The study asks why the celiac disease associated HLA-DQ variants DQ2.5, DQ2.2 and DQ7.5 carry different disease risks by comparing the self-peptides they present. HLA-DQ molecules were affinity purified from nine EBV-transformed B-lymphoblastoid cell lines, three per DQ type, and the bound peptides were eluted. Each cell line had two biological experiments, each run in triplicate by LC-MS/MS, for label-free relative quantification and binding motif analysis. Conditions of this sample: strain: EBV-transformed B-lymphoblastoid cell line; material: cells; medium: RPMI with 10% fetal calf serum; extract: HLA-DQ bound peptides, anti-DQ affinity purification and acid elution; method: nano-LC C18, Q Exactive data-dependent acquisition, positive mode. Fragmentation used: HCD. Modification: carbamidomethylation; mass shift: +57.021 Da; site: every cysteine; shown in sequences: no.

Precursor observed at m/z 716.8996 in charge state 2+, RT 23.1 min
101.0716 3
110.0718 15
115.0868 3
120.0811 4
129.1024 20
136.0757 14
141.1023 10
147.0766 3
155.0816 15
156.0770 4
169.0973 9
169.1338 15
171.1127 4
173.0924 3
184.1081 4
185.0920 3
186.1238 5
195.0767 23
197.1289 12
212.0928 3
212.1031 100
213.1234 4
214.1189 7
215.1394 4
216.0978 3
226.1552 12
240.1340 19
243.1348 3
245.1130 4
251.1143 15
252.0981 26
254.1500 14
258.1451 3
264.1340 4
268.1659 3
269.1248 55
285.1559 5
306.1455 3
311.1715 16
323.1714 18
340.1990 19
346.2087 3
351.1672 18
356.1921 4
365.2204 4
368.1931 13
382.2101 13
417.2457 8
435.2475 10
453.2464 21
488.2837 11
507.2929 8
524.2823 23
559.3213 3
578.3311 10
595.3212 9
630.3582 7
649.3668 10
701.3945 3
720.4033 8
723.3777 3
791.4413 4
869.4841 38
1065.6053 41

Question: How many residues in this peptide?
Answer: 16 residues.

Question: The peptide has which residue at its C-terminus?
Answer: Residue: lysine (K).

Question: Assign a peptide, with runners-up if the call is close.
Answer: NPGVPVPAAAAAAAQK
Match probability: 99%
Alternative assignments: nothing close

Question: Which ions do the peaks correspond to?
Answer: 101.07 = imm(Q), 129.10 = y1-H2O, 141.10 = int(PA-CO), 155.08 = int(PG), 169.10 = int(PA), 169.13 = int(VP-CO), 184.11 = a2, 195.08 = b2-NH3, 197.13 = int(VP), 212.10 = b2, 214.12 = int(AAA), 240.13 = int(PAA), 251.11 = b3-H2O, 252.10 = b3-NH3, 254.15 = int(PGV), 258.15 = y2-NH3, 268.17 = int(VPA), 269.12 = b3, 285.16 = int(AAAA), 311.17 = int(PAAA), 340.20 = a4, 346.21 = y3, 351.17 = b4-NH3, 365.22 = int(PVPA), 368.19 = b4, 382.21 = int(PAAAA), 417.25 = y4, 435.25 = y10++, 453.25 = int(PAAAAA), 488.28 = y5, 507.29 = int(PVPAAA), 559.32 = y6, 630.36 = y7, 701.39 = y8, 869.48 = y10, 1065.61 = y12

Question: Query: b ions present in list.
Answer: b2, b3 and b4.

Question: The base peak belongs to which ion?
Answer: For m/z 212.1031, the assignment is b2: the first 2 residues (NP), charge 1+.